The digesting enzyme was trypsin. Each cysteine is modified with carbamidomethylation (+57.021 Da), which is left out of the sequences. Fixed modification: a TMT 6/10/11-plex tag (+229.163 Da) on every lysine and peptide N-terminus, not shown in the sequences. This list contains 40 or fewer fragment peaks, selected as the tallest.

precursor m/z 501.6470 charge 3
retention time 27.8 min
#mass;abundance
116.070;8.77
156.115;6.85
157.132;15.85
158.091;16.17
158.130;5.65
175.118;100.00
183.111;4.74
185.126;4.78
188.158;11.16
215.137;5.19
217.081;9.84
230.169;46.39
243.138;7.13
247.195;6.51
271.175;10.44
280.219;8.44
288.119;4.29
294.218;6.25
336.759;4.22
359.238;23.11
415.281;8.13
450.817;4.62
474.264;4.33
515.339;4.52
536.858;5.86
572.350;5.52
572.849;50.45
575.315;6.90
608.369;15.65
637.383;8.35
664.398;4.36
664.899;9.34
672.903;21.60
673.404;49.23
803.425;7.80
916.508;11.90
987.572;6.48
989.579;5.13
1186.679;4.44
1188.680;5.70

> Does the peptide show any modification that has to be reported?
None.

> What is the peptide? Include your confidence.
#1 KLEVTDAIR: 0.99

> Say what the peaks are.
* 175.12 = y1
* 572.85 = b6^2
* 230.17 = tag ion
* 359.24 = y3
* 158.09 = y1-17
* 608.37 = b7^2
* 916.51 = y8
* 271.18 = y2-17
* 217.08 = TD internal
* 415.28 = b3^2
* 803.43 = y7
* 575.32 = y5
* 294.22 = b1^2
* 515.34 = b5^2
* 474.26 = y4
* 288.12 = TDA internal

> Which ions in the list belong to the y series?
y1, y3, y4, y5, y7 and y8.

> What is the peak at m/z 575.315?
The peak at m/z 575.315 comes from y5, that is, the last 5 residues (TDAIR), charge 1+.